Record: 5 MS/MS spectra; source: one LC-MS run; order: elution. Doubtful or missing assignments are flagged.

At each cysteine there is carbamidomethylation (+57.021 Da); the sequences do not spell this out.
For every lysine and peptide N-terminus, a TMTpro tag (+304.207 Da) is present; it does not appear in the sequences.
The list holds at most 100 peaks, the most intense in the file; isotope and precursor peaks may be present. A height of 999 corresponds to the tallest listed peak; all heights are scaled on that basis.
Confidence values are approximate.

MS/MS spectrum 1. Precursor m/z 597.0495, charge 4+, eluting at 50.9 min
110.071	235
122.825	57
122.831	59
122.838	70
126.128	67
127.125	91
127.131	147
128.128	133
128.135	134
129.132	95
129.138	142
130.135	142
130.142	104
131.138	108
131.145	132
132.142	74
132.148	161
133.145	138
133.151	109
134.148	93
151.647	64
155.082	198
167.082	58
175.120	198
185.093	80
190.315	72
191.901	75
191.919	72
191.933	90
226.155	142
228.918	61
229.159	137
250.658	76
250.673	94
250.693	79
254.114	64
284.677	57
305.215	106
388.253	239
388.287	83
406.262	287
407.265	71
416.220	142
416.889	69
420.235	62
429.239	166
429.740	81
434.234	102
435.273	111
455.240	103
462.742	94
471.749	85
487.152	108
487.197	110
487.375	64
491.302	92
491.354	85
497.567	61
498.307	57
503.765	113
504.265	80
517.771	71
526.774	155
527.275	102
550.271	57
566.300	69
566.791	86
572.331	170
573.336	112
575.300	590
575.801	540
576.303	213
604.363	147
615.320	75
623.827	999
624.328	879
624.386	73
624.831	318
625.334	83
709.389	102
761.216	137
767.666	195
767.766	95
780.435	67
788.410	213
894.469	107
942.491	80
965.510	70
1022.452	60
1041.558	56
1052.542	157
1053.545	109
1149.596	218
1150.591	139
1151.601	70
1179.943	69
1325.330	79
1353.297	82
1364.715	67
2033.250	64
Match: TPTDS[Phospho]PGVPPSANAHHLFR
Certainty: confident, 98%
Formula: C96[13C]7H159N28[15N]2O33P | Neutral mass: 2384.169 Da
Peak assignments:
  623.83 y11^2
  624.33 y11^2 13C
  575.30 y10^2
  575.80 y10^2 13C
  624.83 y11^2 13C2
  406.26 b1
  110.07 immonium H
  1149.60 y10
  576.30 y10^2 13C2
  788.41 b5-H3PO4
  175.12 y1
  155.08 internal PG
  572.33 y4
  132.15 reporter ion
  1052.54 y9
  526.77 y9^2
  127.13 reporter ion
  604.36 b3
  129.14 reporter ion
  130.14 reporter ion
  416.22 y11^3
  1150.59 y10 13C
  133.15 reporter ion
  128.14 reporter ion
  128.13 reporter ion
  131.15 reporter ion
  573.34 y4 13C
  435.27 y3
  133.15 reporter ion
  1053.55 y9 13C
  131.14 reporter ion
  894.47 y7
  305.22 whole tag
  130.14 reporter ion
  527.28 y9^2 13C
  709.39 y5
  129.13 reporter ion
  134.15 reporter ion
  127.13 reporter ion
  566.79 y10-NH3^2
  625.33 y11^2 13C3
  185.09 internal PS
  942.49 b7-H3PO4
  132.14 reporter ion
  407.27 b1 13C
  517.77 y9-H2O^2
  1151.60 y10 13C2
  965.51 y8
  566.30 y10-H2O^2
  780.44 y6
  126.13 reporter ion
  1022.45 b7-H2O
  167.08 internal PS-H2O
  1041.56 b8-H3PO4

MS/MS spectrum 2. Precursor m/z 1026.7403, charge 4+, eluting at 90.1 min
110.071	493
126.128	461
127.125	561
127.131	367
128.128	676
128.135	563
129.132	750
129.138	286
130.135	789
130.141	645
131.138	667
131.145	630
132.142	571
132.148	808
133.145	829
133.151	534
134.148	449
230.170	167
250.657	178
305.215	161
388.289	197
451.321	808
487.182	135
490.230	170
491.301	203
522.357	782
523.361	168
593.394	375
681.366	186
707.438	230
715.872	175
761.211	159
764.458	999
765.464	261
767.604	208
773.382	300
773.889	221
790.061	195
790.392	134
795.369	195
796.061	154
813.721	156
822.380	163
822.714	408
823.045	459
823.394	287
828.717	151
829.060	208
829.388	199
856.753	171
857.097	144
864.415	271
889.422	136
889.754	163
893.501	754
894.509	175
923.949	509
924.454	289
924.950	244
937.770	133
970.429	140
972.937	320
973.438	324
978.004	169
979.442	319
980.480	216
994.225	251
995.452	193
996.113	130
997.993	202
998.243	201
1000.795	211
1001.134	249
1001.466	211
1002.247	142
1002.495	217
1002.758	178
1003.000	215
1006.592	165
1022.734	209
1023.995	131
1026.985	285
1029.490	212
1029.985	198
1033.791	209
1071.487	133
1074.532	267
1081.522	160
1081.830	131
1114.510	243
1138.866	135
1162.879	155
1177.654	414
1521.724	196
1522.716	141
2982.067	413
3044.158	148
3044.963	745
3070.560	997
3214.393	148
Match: YSGHDDLIRS[Phospho]DVSDISTHTVTY[Phospho]GNIEGNAAK
Certainty: tentative, 40%
Alternative assignments: YSGHDDLIRS[Phospho]DVSDIS[Phospho]THTVTYGNIEGNAAK [doubtful, 35%]; YSGHDDLIRS[Phospho]DVSDISTHT[Phospho]VTYGNIEGNAAK [doubtful, 10%]; YSGHDDLIRS[Phospho]DVSDISTHTVT[Phospho]YGNIEGNAAK [doubtful, 5%]
Protein match: Glutamate receptor ionotropic, NMDA 2B (Grin2b, Q01097) | Neutral mass: 4102.932 Da
Peak assignments for the first candidate:
  764.46 y5
  133.15 reporter ion
  132.15 reporter ion
  451.32 y1
  130.14 reporter ion
  522.36 y2
  893.50 y6
  129.13 reporter ion
  128.13 reporter ion
  131.14 reporter ion
  130.14 reporter ion
  131.15 reporter ion
  132.14 reporter ion
  128.14 reporter ion
  127.13 reporter ion
  133.15 reporter ion
  923.95 b14-H3PO4^2
  110.07 immonium H
  126.13 reporter ion
  134.15 reporter ion
  1177.65 y9
  593.39 y3
  127.13 reporter ion
  973.44 b14^2 13C
  972.94 b14^2
  979.44 b6
  773.38 b11-H3PO4^2
  924.45 b14-H3PO4^2 13C
  129.14 reporter ion
  864.42 b5
  1074.53 b7-H2O
  765.46 y5 13C
  924.95 b14-H3PO4^2 13C2
  1114.51 b17-H2O^2
  707.44 y4
  773.89 b11-H3PO4^2 13C
  1002.50 precursor-H3PO4^4 13C
  980.48 y15^2
  1029.49 b15^2
  1029.99 b15^2 13C
  1521.72 y11
  681.37 b9^2
  715.87 b10-H3PO4^2
  894.51 y6 13C
  490.23 b6^2
  523.36 y2 13C
  1006.59 y7
  822.38 b11^2
  305.22 whole tag
  828.72 b19^3
  1002.25 precursor-H3PO4^4
  1522.72 y11 13C
  1024.00 y16^2

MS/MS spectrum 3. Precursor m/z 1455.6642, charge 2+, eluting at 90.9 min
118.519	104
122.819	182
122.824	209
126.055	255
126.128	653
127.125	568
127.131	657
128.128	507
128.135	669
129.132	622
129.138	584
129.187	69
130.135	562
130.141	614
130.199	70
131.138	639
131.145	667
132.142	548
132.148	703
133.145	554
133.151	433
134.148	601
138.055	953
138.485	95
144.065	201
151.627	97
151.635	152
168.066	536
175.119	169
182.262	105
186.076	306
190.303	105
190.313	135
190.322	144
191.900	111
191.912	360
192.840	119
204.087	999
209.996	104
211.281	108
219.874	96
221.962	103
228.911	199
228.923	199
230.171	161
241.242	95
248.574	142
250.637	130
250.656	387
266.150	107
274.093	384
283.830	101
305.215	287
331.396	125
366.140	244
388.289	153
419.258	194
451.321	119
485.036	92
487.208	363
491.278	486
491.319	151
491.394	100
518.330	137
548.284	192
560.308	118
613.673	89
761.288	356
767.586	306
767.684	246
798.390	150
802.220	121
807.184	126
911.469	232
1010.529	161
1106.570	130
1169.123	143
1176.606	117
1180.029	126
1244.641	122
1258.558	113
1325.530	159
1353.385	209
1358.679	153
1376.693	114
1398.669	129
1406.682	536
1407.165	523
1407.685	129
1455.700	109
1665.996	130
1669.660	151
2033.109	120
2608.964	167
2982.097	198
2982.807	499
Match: NVT[Phospho]ESSSFSGGDNPHVLYSPEFR
Certainty: tentative, 55%
Alternative assignments: NVTES[Phospho]SSFSGGDNPHVLYSPEFR [doubtful, 25%]; NVTESS[Phospho]SFSGGDNPHVLYSPEFR [doubtful, 5%]
Protein match: Myelin-associated glycoprotein (Mag, P20917) | Neutral mass: 2909.314 Da
Peak assignments for the first candidate:
  132.15 reporter ion
  128.14 reporter ion
  131.15 reporter ion
  127.13 reporter ion
  126.13 reporter ion
  131.14 reporter ion
  129.13 reporter ion
  130.14 reporter ion
  134.15 reporter ion
  129.14 reporter ion
  127.13 reporter ion
  130.14 reporter ion
  133.15 reporter ion
  132.14 reporter ion
  1406.68 precursor-H3PO4^2
  128.13 reporter ion
  133.15 reporter ion
  305.22 whole tag
  911.47 y7
  419.26 b1
  548.28 y4
  175.12 y1
  1010.53 y8
  1358.68 y11
  798.39 y6
  518.33 b2
  1244.64 y10

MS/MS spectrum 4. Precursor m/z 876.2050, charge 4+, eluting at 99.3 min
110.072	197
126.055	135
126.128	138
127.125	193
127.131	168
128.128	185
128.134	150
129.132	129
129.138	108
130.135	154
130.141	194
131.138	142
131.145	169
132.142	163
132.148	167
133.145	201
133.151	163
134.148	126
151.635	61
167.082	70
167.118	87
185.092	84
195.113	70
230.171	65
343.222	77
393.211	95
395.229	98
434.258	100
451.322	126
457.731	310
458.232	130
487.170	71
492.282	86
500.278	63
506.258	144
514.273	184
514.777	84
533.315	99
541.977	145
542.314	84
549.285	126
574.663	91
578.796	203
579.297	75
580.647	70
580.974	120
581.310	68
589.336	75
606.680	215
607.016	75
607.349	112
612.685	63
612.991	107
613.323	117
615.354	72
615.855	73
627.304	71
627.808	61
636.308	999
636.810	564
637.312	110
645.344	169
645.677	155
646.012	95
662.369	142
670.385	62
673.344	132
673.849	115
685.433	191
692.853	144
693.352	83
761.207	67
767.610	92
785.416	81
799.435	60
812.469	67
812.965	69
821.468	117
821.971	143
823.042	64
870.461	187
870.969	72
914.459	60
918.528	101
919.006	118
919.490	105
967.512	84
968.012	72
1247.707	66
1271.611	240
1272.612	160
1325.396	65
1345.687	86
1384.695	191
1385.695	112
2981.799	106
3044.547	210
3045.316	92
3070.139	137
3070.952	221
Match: EVHDELEDLPSPPPPLSPPPTTS[Phospho]PHK
Certainty: leaning, 70%
Alternative assignments: EVHDELEDLPSPPPPLSPPPT[Phospho]TSPHK [doubtful, 15%]; EVHDELEDLPSPPPPLSPPPTT[Phospho]SPHK [doubtful, 10%]
Protein match: Gephyrin (Gphn, Q8BUV3) | Neutral mass: 3500.791 Da
Peak assignments for the first candidate:
  636.31 b8^2
  636.81 b8^2 13C
  457.73 b5^2
  1271.61 b8
  578.80 b7^2
  133.15 reporter ion
  110.07 immonium H
  130.14 reporter ion
  127.13 reporter ion
  685.43 y3
  1384.70 b9
  870.46 y13^2
  128.13 reporter ion
  514.27 b6^2
  131.15 reporter ion
  645.34 y15^3
  127.13 reporter ion
  132.15 reporter ion
  133.15 reporter ion
  132.14 reporter ion
  1272.61 b8 13C
  645.68 y15^3 13C
  130.14 reporter ion
  128.13 reporter ion
  692.85 b9^2
  821.97 y13-H3PO4^2 13C
  131.14 reporter ion
  126.13 reporter ion
  673.34 y9^2
  458.23 b5^2 13C
  129.13 reporter ion
  134.15 reporter ion
  451.32 y1
  821.47 y13-H3PO4^2
  613.32 y14^3 13C
  673.85 y9^2 13C
  1385.70 b9 13C
  637.31 b8^2 13C2
  129.14 reporter ion
  612.99 y14^3
  918.53 y15-H3PO4^2
  434.26 b1
  395.23 internal LPSP
  393.21 b4^2
  646.01 y15^3 13C2
  167.12 internal PP-CO
  1345.69 y9
  492.28 internal PPPLS
  967.51 y15^2
  514.78 b6^2 13C
  185.09 internal PS
  693.35 b9^2 13C
  785.42 b4
  343.22 y3^2
  579.30 b7^2 13C
  589.34 internal PPPPLS
  870.97 y13^2 13C
  968.01 y15^2 13C
  627.30 b8-H2O^2
  167.08 internal PS-H2O
  580.65 y13^3
  195.11 internal PP
  1247.71 y9-H3PO4
  670.39 b3
  627.81 b8-H2O^2 13C
  914.46 b5

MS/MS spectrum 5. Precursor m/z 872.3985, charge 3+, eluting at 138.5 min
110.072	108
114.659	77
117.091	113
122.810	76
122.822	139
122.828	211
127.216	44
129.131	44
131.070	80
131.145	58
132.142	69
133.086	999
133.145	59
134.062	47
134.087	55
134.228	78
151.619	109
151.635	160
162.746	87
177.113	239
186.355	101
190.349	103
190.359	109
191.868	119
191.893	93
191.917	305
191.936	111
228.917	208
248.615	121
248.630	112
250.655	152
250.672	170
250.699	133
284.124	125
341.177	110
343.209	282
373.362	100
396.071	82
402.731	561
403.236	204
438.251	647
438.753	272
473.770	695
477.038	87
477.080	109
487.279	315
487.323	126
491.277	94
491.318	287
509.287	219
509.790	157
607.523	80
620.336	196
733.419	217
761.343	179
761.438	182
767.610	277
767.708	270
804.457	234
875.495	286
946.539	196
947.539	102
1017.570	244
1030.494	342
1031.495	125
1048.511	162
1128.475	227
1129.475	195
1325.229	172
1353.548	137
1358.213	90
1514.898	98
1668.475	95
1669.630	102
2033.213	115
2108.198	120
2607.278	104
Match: WEIAAAAAETAPTSTYS[Phospho]S[Phospho]PAR
Certainty: doubtful, 20%
Alternative assignments: WEIAAAAAET[Phospho]APTSTYSS[Phospho]PAR [doubtful, 20%]; WEIAAAAAETAPTSTY[Phospho]SS[Phospho]PAR [doubtful, 15%]; WEIAAAAAETAPTS[Phospho]TYSS[Phospho]PAR [doubtful, 5%]
Neutral mass: 2614.174 Da
Peak assignments for the first candidate:
  875.50 b5
  343.21 y3
  1017.57 b7
  804.46 b4
  1128.48 y10-H3PO4
  733.42 b3
  946.54 b6
  620.34 b2
  1129.48 y10-H3PO4 13C
  947.54 b6 13C
  132.14 reporter ion
  133.15 reporter ion
  131.15 reporter ion
  129.13 reporter ion

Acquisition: The sample analysed here came from Mus musculus. Recorded for this sample: material: whole brain; time: postnatal day 21; extract: phosphopeptide immunoaffinity enrichment. The proteins had been digested by trypsin. These are HCD spectra acquired on Orbitrap Fusion.